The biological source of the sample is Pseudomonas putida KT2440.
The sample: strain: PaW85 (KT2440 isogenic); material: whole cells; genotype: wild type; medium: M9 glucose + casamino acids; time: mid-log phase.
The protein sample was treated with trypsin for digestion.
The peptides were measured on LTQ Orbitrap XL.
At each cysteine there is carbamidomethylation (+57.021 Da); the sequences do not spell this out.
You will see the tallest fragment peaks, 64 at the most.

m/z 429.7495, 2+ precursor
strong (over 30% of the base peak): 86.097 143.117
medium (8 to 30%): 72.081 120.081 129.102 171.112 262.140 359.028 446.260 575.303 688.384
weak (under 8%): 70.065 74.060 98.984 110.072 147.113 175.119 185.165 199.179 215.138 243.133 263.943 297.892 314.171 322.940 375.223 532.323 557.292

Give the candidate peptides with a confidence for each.
GLLEALDK
ID confidence: near certain, 99%
Alternative assignments: none found

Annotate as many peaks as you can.
86.097 [imm. L/I], 143.117 [a2+], 688.384 [y6+], 171.112 [b2+], 575.303 [y5+], 446.260 [y4+], 262.140 [y2+], 129.102 [y1-H2O+], 243.133 [int LE], 215.138 [int LE-CO], 147.113 [y1+], 314.171 [int LEA], 375.223 [y3+], 557.292 [y5-H2O+]